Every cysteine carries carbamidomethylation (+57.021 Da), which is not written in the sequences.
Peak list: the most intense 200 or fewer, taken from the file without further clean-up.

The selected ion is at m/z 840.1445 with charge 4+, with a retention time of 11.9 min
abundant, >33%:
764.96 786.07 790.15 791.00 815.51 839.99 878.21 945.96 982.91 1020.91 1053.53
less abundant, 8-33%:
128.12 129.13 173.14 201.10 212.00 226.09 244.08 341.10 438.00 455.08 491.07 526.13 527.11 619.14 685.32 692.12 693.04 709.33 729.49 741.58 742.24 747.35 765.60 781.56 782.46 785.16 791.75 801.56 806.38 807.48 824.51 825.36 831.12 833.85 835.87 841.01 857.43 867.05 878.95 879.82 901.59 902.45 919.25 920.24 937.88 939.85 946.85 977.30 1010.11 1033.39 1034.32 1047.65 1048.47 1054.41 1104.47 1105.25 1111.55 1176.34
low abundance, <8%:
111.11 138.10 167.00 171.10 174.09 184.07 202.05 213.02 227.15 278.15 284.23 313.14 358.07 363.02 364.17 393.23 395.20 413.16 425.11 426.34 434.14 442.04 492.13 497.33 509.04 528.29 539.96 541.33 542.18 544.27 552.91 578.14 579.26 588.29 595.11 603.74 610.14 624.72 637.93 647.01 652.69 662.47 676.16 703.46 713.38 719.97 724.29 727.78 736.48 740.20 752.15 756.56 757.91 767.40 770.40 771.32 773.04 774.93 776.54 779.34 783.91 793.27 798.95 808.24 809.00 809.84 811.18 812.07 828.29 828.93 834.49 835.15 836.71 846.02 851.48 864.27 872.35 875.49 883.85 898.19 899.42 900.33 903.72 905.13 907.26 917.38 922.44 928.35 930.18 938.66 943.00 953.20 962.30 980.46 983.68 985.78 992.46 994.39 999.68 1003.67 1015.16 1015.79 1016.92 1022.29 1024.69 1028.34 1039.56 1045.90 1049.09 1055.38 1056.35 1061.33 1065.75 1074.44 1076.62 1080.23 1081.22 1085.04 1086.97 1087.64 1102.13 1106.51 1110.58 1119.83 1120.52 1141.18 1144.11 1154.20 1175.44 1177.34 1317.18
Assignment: VTPNENAPEGENSKPQHPQQAANLNNSCSPK - 99%
Modified residues: only the fixed ones | Share of listed intensity explained: 28% | Bonds covered: 16 of 30 | Precursor neutral mass: 3356.549 Da | Order not fixed by the main ion series: V1-T2, N6-A7, P8-N12, S13-K14, P15-Q16, P18-A21, N26-S27, C28-S29, P30-K31
Fragment annotation: y19++ (1053.53) | y24+++ (878.21) | y14++ (764.96) | y28+++ (1020.91) | y27+++ (982.91) | y17++ (945.96) | a2 (173.14) | b2 (201.10) | y7 (806.38) | y15++ (833.85) | y2 (244.08) | y26+++ (939.85) | y1-H2O (129.13) | y6 (692.12) | y2-H2O (226.09) | y10 (1104.47) | b7-NH3 (709.33) | y4 (491.07) | y8 (919.25) | y18++ or b28+++ (1010.11) | y9 (1033.39) | parent-H2O++++ (835.87) | b5 (541.33) | y4 M+1 (492.13)

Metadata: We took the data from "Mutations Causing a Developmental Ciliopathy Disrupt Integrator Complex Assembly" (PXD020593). The study covers Drosophila melanogaster and Homo sapiens. Protease for the digest: trypsin. These spectra were measured on Orbitrap Fusion. Fragment masses are of low resolution, good to about 0.5 m/z.